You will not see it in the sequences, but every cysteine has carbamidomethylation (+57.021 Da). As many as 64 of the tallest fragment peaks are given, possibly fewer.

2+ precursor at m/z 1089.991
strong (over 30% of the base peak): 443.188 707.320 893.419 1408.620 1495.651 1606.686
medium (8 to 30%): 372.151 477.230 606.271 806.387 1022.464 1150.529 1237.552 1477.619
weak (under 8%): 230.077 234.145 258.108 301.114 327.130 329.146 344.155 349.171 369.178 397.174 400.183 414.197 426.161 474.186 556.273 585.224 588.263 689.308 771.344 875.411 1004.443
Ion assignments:
234.145	y2
349.171	y3
477.230	y4
606.271	y5
707.320	y6
806.387	y7
893.419	y8
1022.464	y9
1150.529	y10
1237.552	y11
1408.620	y13
1495.651	y14
258.108	b2
372.151	b3
443.188	b4
556.273	b5
588.263	y5-18
689.308	y6-18
875.411	y8-18
1004.443	y9-18
1606.686	y15-17
426.161	b4-17
344.155	a3
230.077	internal DN
301.114	internal DNA
414.197	internal DNAL
474.186	internal TEQD
Assignment: (carb)-VDNALQSGNSQESVTEQDSK - 80%
Measured neutral mass: 2177.967 Da

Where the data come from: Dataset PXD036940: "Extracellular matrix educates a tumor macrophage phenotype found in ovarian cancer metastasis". organism=Homo sapiens. Sample details: clinical group: ovarian cancer metastasis; extract: ECM enrichment, urea solubilization, trypsin digest. Proteins were subjected to digestion with trypsin. Measured on Q Exactive.